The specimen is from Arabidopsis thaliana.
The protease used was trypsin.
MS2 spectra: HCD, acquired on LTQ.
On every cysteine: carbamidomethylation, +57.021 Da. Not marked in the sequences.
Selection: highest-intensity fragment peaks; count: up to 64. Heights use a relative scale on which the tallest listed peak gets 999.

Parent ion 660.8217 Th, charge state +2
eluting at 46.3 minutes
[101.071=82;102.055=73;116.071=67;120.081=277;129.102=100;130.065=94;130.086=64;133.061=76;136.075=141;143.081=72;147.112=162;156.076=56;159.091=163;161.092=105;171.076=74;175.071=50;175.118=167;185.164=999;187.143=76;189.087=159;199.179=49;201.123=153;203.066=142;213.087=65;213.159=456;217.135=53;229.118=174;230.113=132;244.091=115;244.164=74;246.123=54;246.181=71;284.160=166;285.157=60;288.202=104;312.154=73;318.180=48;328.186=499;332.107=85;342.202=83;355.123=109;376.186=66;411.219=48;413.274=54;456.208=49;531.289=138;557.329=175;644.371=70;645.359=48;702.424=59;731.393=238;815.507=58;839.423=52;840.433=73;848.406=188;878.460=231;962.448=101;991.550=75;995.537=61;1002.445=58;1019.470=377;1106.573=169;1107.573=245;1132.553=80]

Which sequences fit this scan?
1) STLGNWMNEIR: secure

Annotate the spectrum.
immonium E: 102.055
immonium W: 159.091
a2+: 161.092
b2-H2O+: 171.076
y1+: 175.118
b2+: 189.087
b3-H2O+: 284.160
int(LGN): 285.157
y2+: 288.202
b5-NH3+: 456.208
y4+: 531.289
y6+: 848.406
y7+: 962.448
y8-NH3+: 1002.445
y8+: 1019.470
y9+: 1132.553

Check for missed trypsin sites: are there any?
No site was missed.